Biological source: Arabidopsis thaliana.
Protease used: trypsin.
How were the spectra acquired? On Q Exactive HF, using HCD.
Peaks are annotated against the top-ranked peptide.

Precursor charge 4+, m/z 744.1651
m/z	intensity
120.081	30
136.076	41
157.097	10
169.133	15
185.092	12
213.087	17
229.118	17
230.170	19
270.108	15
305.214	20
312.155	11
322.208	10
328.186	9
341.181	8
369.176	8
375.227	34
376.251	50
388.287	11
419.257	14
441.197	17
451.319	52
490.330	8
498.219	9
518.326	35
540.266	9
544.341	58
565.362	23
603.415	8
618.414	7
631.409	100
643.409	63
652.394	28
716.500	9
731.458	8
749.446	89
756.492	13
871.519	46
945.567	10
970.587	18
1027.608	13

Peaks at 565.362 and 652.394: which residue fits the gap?
With a residue mass of 87.032, serine (S) matches the gap of 87.032.

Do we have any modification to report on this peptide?
Yes, specifically a TMTpro tag on the N-terminus and a TMTpro tag on K23.

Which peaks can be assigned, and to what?
imm. Y (136.08), internal VG (157.10), internal PS (185.09), internal PD (213.09), internal LD (229.12), internal GPD (270.11), cleaved tag (305.21), internal PDV (312.16), internal VLD (328.19), internal DVGP (369.18), y4++ (375.23), b1 (376.25), internal PDVE (441.20), y1 (451.32), internal PDVEV (540.27), b3 (544.34), y2 (565.36), b4 (643.41), y3 (652.39), y4 (749.45), b5 (756.49), b6 (871.52), y6 (945.57), b7 (970.59), b8 (1027.61)

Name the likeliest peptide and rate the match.
(tmtpro)-APAVLDVGPDVEVLADYPVPSNK(tmtpro) - secure, 99%

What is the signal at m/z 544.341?
The identity of the m/z 544.341 peak is b3: the first 3 residues (APA), charge 1+.

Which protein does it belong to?
Probable pyridoxal 5'-phosphate synthase subunit PDX2 (PDX2, Q8LAD0), residues 144 to 166.

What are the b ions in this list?
b1, b3, b4, b5, b6, b7 and b8.

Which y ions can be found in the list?
y1, y2, y3, y4 and y6.